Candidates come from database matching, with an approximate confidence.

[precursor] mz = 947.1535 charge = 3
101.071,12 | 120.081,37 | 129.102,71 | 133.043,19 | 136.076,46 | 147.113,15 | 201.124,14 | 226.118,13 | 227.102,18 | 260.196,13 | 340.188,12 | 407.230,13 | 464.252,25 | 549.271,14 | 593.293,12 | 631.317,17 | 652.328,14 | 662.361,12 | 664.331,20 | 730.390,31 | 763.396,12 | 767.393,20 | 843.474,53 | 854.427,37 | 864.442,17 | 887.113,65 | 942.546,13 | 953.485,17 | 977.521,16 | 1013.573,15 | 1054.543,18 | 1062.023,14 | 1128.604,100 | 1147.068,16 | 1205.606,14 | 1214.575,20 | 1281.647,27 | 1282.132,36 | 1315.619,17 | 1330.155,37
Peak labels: no ion series assigned
Top candidate: none found
Observed mass: 2838.439 Da

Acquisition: Protein digestion was performed with trypsin. Instrument | Orbitrap Exploris 480.